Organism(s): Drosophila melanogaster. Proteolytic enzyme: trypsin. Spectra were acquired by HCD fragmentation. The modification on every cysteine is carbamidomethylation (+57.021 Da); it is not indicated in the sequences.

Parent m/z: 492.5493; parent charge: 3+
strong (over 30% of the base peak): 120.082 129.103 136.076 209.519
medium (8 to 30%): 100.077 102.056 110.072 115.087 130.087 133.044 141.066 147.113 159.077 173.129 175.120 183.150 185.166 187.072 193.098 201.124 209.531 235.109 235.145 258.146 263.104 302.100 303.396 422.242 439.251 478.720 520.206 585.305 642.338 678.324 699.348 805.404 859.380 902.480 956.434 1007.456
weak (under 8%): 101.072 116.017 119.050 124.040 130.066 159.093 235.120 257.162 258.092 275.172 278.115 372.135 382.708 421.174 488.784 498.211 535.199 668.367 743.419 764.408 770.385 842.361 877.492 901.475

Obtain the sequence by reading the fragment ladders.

The neutral mass is 1474.626 Da for the 3+ precursor at m/z 492.5493.

y series | from C-terminus | start H2O + H+ (19.018):
y1 147.113: +128.095 = K
y2 275.172: +128.059 = Q
y3 422.242: +147.070 = F
y4 585.305: +163.063 = Y
y5 699.348: +114.043 = N
y6 859.380: +160.032 = C(+57.02)
y7 956.434: +97.054 = P
The last y ion falls 519.20 short of MH+, which corresponds to an open gap

b series read N-terminus first; origin at a proton (1.007):
b 187.072: +186.065 = perhaps W, or A + D, or E + G (order unknown)
b 302.100: +115.028 = D
b 520.206: +218.106 = perhaps A + F (order unknown)

That gives {186.065}D{218.106}PCNYFQK; these steps do not settle the rest.

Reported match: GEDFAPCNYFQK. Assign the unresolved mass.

- GE: calculated 186.064, observed 186.065
- FA: calculated 218.106, observed 218.106
Peptide mass: 1474.619 Da (calculated).

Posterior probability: 99%
Explained peaks: 136.076 -> immonium Y; 120.082 -> immonium F; 129.103 -> y1-H2O; 159.077 -> a2; 187.072 -> b2; 147.113 -> y1; 302.100 -> b3; 699.348 -> y5; 258.146 -> y2-NH3; 130.087 -> y1-NH3; 422.242 -> y3; 956.434 -> y7; 133.044 -> immonium C(cam); 859.380 -> y6; 478.720 -> y7(2+); 102.056 -> immonium E; 585.305 -> y4; 520.206 -> b5; 257.162 -> y2-H2O; 535.199 -> int. PCNY; 275.172 -> y2; 101.072 -> immonium Q; 842.361 -> y6-NH3; 372.135 -> int. PCN